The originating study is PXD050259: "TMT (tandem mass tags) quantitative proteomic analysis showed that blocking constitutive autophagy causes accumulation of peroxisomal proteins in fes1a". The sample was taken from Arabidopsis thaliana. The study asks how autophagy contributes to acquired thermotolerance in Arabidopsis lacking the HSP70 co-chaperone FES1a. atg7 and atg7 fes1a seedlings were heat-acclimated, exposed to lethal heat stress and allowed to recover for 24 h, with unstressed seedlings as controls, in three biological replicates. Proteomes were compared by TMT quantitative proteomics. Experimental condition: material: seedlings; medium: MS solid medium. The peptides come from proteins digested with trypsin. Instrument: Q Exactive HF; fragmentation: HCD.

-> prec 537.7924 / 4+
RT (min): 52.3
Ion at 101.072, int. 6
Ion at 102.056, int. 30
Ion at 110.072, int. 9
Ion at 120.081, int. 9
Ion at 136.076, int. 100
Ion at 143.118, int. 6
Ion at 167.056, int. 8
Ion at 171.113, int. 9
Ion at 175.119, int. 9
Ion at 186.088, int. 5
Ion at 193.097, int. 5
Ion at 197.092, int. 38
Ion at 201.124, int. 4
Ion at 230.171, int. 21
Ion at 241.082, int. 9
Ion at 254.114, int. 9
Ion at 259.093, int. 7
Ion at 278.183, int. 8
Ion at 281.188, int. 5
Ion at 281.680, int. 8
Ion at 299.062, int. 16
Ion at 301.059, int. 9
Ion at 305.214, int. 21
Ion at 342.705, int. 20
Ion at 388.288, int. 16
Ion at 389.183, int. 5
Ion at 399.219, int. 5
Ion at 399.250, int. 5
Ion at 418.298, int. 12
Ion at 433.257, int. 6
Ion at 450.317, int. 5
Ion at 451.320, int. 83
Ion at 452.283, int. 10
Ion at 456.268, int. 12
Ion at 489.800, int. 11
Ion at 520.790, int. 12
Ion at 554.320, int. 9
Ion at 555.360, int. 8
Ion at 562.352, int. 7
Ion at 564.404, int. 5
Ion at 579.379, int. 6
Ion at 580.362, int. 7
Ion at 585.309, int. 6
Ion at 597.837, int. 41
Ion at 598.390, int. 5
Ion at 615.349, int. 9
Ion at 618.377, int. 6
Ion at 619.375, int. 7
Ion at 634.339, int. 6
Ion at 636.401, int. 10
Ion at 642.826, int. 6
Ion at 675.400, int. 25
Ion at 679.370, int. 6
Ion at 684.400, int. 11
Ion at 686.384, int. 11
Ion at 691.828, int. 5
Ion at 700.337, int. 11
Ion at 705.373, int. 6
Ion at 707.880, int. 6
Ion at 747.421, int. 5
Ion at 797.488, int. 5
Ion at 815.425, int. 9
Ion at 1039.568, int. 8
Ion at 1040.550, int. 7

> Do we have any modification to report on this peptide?
Yes, namely a TMTpro tag on the N-terminus and a TMTpro tag on K13.

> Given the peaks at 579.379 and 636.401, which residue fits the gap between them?
It works out to 57.022, which fits glycine (G) (residue mass 57.021).

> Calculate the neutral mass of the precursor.
Neutral mass = 4 × (m/z − 1.00728) = 2147.140 Da.

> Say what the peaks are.
y1 +K(+304.21) 451.320, y2 +Q 579.379, y3 +G 636.401, b1 +(+304.21)-L 418.298, b2 +H 555.360, b2++ 278.183, b3 +E 684.400, b3++ 342.705, b4 +L 797.488, b4++ 399.250, b5++ +N 456.268, b6++ +E 520.790, b7++ +E 585.309, b8++ +D 642.826, b9++ +D 700.337, y2-NH3 562.352, y2-NH3++ 281.680, y3-NH3 619.375, b9-NH3++ 691.828, imm Q 101.072, imm E 102.056, imm H 110.072, intact tag 305.214

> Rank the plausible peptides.
(+304.21)-LHELNEEDDLGQK(+304.21)
Match probability: 0.99

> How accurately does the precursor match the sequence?
m/z (calc) = 537.7912; error = +2.3 ppm.

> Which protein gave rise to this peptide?
Protein REDUCED CHLOROPLAST COVERAGE 3 (REC3, F4HZK4), residues 604 to 616 (shared; other genes: 3).

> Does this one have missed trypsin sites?
None.